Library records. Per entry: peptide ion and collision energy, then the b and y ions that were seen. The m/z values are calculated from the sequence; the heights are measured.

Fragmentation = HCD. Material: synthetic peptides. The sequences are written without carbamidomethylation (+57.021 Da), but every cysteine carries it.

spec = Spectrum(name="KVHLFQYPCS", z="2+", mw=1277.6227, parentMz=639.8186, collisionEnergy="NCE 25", mz_array=np.array([228.1707, 266.0805, 363.1333, 365.2296, 458.7556, 478.3136, 507.2820, 526.1966, 587.2973, 625.3820, 654.2552, 753.4406, 801.3236, 914.4077, 916.5040, 1013.5567, 1051.4666]), intensity_array=np.array([2, 11, 100, 7, 9, 14, 17, 20, 26, 9, 3, 15, 5, 2, 58, 2, 4]), ion=["b2", "y2", "y3", "b3", "b7 2+", "b4", "b8 2+", "y4", "b9 2+", "b5", "y5", "b6", "y6", "y7", "b7", "b8", "y8"])

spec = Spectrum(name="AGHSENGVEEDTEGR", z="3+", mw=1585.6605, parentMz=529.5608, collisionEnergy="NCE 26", mz_array=np.array([175.1190, 231.6190, 232.1404, 266.1248, 289.1324, 327.1355, 353.1568, 361.1830, 376.6697, 418.1750, 441.1910, 462.2307, 467.7093, 482.1994, 505.7123, 563.2258, 577.2576, 596.2423, 613.7496, 653.2638, 706.3002, 752.3322, 835.3428, 881.3748, 934.4113, 1010.4174, 1125.4443]), intensity_array=np.array([3, 4, 25, 3, 3, 8, 3, 21, 12, 6, 11, 35, 2, 5, 3, 3, 58, 7, 2, 94, 68, 48, 100, 16, 1, 1, 1]), ion=["y1", "y4 2+", "y2", "b3", "y5 2+", "b7 2+", "b4", "y3", "b8 2+", "y7 2+", "b9 2+", "y4", "y8 2+", "b5", "b10 2+", "b11 2+", "y5", "b6", "b12 2+", "b7", "y6", "b8", "y7", "b9", "y8", "b10", "b11"])

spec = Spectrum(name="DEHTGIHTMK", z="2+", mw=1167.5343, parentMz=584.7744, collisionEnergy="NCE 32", mz_array=np.array([147.1128, 245.0768, 278.1533, 379.2010, 382.1357, 395.6776, 446.2014, 462.7396, 483.1834, 511.7216, 516.2599, 527.2609, 540.2049, 629.3439, 653.2889, 686.3654, 787.4131, 790.3478, 891.3955, 924.4720, 1022.4360]), intensity_array=np.array([36, 7, 39, 40, 54, 27, 46, 100, 21, 8, 30, 19, 15, 7, 25, 47, 75, 16, 9, 14, 5]), ion=["y1", "b2", "y2", "y3", "b3", "b7 2+", "b8 2+", "y8 2+", "b4", "b9 2+", "y4", "y9 2+", "b5", "y5", "b6", "y6", "y7", "b7", "b8", "y8", "b9"])

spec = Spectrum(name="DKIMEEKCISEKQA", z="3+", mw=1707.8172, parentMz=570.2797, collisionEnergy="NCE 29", mz_array=np.array([218.1135, 244.1292, 346.2085, 357.2133, 418.2025, 437.7206, 475.2511, 482.2500, 488.2537, 517.7359, 546.7713, 562.2831, 574.2780, 611.2926, 617.2963, 617.7939, 675.3672, 676.8129, 682.3152, 733.3549, 746.3627, 810.3920, 835.3978, 874.4339, 963.4928, 1034.4645, 1092.5354, 1221.5780]), intensity_array=np.array([27, 59, 16, 39, 5, 2, 6, 9, 11, 13, 18, 48, 9, 18, 11, 4, 17, 96, 11, 100, 49, 3, 14, 12, 3, 3, 2, 3]), ion=["y2", "b2", "y3", "b3", "y7 2+", "b7 2+", "y4", "y8 2+", "b4", "b8 2+", "y9 2+", "y5", "b9 2+", "y10 2+", "b5", "b10 2+", "y6", "y11 2+", "b11 2+", "y12 2+", "b12 2+", "b13 2+", "y7", "b7", "y8", "b8", "y9", "y10"])

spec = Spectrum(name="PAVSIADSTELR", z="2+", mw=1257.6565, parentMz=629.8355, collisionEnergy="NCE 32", mz_array=np.array([169.0972, 175.1190, 268.1656, 288.2030, 355.1976, 417.2456, 468.2816, 518.2933, 539.3188, 605.3253, 654.3457, 720.3522, 791.3893, 904.4734, 991.5055, 1090.5739, 1161.6110]), intensity_array=np.array([100, 8, 32, 14, 18, 1, 2, 2, 1, 27, 1, 19, 55, 20, 60, 30, 14]), ion=["b2", "y1", "b3", "y2", "b4", "y3", "b5", "y4", "b6", "y5", "b7", "y6", "y7", "y8", "y9", "y10", "y11"])

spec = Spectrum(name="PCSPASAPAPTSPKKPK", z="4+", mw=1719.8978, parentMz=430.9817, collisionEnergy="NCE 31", mz_array=np.array([147.1128, 244.1656, 258.0907, 342.7238, 345.1227, 350.8817, 372.2605, 441.7740, 442.1755, 477.2926, 513.2126, 525.8190, 561.3375, 597.4083, 600.2446, 671.2817, 684.4403, 785.4880, 882.5407, 953.5778]), intensity_array=np.array([23, 22, 15, 3, 36, 26, 6, 100, 4, 26, 12, 37, 4, 13, 13, 10, 13, 12, 32, 4]), ion=["y1", "y2", "b2", "y6 2+", "b3", "y10 3+", "y3", "y8 2+", "b4", "y9 2+", "b5", "y10 2+", "y11 2+", "y5", "b6", "b7", "y6", "y7", "y8", "y9"])